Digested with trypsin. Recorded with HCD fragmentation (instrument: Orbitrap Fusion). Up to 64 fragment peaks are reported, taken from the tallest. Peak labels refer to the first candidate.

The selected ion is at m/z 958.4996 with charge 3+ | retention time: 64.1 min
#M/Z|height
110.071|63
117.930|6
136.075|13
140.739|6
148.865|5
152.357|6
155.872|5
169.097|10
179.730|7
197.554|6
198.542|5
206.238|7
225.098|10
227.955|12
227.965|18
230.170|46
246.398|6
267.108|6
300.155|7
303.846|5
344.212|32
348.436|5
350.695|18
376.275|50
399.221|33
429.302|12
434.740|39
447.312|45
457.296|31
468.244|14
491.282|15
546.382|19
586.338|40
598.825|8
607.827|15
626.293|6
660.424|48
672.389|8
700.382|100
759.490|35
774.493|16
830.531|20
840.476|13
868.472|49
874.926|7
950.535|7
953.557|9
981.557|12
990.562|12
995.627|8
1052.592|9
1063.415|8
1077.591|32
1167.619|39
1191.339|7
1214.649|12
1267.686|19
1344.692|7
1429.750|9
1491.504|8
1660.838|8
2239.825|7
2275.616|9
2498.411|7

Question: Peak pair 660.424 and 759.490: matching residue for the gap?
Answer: Gap of 99.066 observed, consistent with residue mass 99.068 for valine (V).

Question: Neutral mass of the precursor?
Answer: The expression (m/z − 1.00728) × 3 evaluates to 2872.477 Da.

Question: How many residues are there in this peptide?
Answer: Length: 22 residues.

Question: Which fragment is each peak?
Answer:
ion	m/z
y1 +K[TMT6plex]	376.275
y2 +A	447.312
y3 +V	546.382
y4 +N	660.424
y5 +V	759.490
y6 +A	830.531
y7 +C[Carbamidomethyl]	990.562
y8 +S	1077.591
y9 +H	1214.649
y9 2+	607.827
b1 +[TMT6plex]-N	344.212
b2 +I	457.296
b3 +E	586.338
b4 +N	700.382
b6 +PA	868.472
b7 +I	981.557
b8 +A	1052.592
b9 +D	1167.619
b11 +VY	1429.750
y9-H2O 2+	598.825
a2	429.302
a4	672.389
a6	840.476
a7	953.557
internal PA	169.097
internal HS	225.098
internal EH	267.108
internal IAD	300.155
internal IADV	399.221
internal PAIAD	468.244
H immonium	110.071
Y immonium	136.075
cleaved tag	230.170

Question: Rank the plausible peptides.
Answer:
#1 [TMT6plex]-NIENPAIADVYTEHSC[Carbamidomethyl]AVNVAK[TMT6plex], probability 0.99